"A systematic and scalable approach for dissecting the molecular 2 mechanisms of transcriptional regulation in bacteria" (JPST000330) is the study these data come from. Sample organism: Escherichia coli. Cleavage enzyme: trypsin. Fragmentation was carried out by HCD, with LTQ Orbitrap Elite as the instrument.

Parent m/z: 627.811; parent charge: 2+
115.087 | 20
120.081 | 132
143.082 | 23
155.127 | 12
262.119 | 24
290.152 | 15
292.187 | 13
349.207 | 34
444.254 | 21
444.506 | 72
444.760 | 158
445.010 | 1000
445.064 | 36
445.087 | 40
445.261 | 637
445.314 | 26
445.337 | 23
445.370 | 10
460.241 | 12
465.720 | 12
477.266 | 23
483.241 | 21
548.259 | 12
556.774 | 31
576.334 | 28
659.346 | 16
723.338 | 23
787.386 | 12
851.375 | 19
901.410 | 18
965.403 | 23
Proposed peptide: AAFNQM(ox)VQGHK(+8) - 0.90
Elemental formula: C47[13C]6H83N15[15N]2O16S
Calculated mass: 1253.6066 Da
Share of listed intensity explained: 15%
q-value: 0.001
Interpreted peaks: 155.13 is y1, 292.19 is y2, 349.21 is y3, 477.27 is y4, 576.33 is y5, 483.24 is y8²⁺, 556.77 is y9²⁺, 143.08 is b2, 290.15 is b3, 460.24 is y4-NH3, 548.26 is y9-NH3²⁺, 115.09 is a2, 120.08 is imm(F)